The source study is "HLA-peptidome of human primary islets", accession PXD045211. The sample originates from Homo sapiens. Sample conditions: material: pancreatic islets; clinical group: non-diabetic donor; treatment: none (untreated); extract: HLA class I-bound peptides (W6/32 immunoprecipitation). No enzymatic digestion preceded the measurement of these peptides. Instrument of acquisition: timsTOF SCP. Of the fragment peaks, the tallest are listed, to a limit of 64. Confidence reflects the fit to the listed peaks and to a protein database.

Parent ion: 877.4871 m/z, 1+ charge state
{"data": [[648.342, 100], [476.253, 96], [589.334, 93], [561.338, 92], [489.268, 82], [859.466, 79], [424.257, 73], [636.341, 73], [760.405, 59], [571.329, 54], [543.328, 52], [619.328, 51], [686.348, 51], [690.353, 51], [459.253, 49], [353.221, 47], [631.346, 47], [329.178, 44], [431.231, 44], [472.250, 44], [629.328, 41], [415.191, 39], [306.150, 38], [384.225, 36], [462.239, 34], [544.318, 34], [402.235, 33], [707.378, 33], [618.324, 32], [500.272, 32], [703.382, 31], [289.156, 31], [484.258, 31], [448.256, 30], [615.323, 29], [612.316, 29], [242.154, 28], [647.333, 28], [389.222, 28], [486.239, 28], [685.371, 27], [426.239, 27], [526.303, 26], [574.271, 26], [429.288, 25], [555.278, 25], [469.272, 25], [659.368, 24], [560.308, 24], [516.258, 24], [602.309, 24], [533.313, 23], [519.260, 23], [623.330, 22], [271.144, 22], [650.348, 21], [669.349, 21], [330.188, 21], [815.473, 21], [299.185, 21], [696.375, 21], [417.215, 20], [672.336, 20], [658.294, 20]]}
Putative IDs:
* GLAFSLNGV (confidence 0.99)
Modified residues: none; Elemental formula: C40H64N10O12; Monoisotopic mass: 876.4705 Da; Species: Homo sapiens; Measured neutral mass: 876.480 Da; Residues whose order the peaks leave open: G1-L2
Assignments: 242.154 is b3; 271.144 is y3-H2O; 289.156 is y3; 306.150 is AFS internal; 384.225 is y4-H2O; 389.222 is b4; 402.235 is y4; 448.256 is a5; 462.239 is FSLN internal; 472.250 is y5-NH3; 476.253 is b5; 489.268 is y5; 561.338 is a6; 571.329 is b6-H2O; 589.334 is b6; 618.324 is y6-H2O; 636.341 is y6; 685.371 is b7-H2O; 686.348 is b7-NH3; 690.353 is y7-NH3; 703.382 is b7; 707.378 is y7; 760.405 is b8; 859.466 is precursor-H2O